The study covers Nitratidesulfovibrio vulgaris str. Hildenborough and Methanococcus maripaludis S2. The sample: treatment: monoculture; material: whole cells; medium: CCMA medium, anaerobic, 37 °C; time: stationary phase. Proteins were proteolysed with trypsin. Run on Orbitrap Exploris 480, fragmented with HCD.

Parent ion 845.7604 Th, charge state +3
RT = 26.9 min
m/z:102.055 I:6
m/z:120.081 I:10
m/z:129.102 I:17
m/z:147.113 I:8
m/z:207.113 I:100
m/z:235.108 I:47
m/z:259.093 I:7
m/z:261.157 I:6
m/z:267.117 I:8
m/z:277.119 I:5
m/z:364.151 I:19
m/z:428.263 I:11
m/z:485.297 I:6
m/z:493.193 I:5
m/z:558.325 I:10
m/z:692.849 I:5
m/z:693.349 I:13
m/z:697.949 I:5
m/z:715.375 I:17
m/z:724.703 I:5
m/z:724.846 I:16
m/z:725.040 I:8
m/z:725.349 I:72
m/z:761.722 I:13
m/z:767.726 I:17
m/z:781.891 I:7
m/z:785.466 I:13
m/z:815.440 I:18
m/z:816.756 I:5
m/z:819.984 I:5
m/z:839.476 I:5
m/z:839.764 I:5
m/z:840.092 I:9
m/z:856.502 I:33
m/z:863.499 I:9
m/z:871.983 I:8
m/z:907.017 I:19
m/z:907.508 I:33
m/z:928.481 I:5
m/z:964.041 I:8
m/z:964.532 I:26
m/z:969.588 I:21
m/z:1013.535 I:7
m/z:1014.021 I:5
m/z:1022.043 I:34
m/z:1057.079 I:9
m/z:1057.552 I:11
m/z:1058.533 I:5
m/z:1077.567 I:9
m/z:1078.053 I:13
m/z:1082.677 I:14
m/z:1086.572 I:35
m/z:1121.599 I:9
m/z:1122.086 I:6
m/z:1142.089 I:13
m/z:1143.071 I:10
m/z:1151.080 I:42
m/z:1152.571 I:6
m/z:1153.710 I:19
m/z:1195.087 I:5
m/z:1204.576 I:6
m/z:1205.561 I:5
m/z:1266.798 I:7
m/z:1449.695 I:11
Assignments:
* 147.113 = y1
* 261.157 = y2
* 558.325 = y5
* 785.466 = y7
* 856.502 = y8
* 969.588 = y9
* 485.297 = y9²⁺
* 1082.677 = y10
* 1153.710 = y11
* 1266.798 = y12
* 697.949 = y13²⁺
* 819.984 = y15²⁺
* 863.499 = y16²⁺
* 907.017 = y17²⁺
* 964.532 = y18²⁺
* 1022.043 = y19²⁺
* 1086.572 = y20²⁺
* 1151.080 = y21²⁺
* 767.726 = y21³⁺
* 235.108 = b2
* 364.151 = b3
* 493.193 = b4
* 1195.087 = b22²⁺
* 129.102 = y1-H2O
* 839.476 = y8-NH3
* 1013.535 = y19-NH3²⁺
* 1077.567 = y20-H2O²⁺
* 1078.053 = y20-NH3²⁺
* 1142.089 = y21-H2O²⁺
* 207.113 = a2
* 839.764 = precursor-H2O³⁺
* 840.092 = precursor-NH3³⁺
* 259.093 = int. EE
* 277.119 = int. FE
* 102.055 = E immonium
* 120.081 = F immonium
Putative peptide: SFEEDDSSEDKIALIAARPSLNK (0.99)
Mods: none | Formula: C108H175N29O41 | Intensity explained: 65% | Backbone bonds with an ion: 17 of 22 | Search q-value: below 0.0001 | From protein: Conserved hypothetical archaeal protein (MMP1499, Q6LX53) | Location: 68-90 | Measured neutral mass: 2534.259 Da | Residues the ladder does not order: S1-F2, E9-D10, A17-R18, P19-L21